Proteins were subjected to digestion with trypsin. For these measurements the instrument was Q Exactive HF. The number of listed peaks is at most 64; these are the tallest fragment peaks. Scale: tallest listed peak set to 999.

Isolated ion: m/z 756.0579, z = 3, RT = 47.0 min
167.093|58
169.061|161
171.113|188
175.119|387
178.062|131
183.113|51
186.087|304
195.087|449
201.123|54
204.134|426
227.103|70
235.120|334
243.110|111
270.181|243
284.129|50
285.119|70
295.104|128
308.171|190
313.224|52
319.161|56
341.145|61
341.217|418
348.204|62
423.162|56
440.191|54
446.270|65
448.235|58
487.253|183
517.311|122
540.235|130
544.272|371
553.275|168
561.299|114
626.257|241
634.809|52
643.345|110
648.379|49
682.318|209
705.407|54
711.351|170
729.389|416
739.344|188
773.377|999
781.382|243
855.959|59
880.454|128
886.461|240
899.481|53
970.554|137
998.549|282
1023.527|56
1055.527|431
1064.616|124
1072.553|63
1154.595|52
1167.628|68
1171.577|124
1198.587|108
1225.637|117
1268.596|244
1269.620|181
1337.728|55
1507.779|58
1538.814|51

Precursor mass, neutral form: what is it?
Computed: 2265.152 Da. Method: (m/z − 1.00728) × 3.

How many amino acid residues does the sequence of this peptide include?
The peptide has 21 residues.

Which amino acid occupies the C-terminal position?
Residue: arginine (R).

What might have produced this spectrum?
GHILNLGHGVPPETDPDQLTR
Certainty: 99%

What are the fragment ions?
167.09 -> a2 | 175.12 -> y1 | 195.09 -> b2 | 308.17 -> b3 | 341.15 -> int(PDQ) | 341.22 -> int(ILN) | 517.31 -> y4 | 634.81 -> y11^2 | 648.38 -> b6 | 705.41 -> b7 | 729.39 -> y6 | 781.38 -> y14^2 | 899.48 -> b9 | 970.55 -> a10 | 998.55 -> b10 | 1171.58 -> y10 | 1268.60 -> y11
Probable co-eluting peptide: ANGSQVTVGVRPEDITVGPADGK (3+), giving 186.09 -> b2 | 204.13 -> y2 | 243.11 -> b3 | 319.16 -> y3 | 487.25 -> y5 | 544.27 -> y6 | 1198.59 -> y12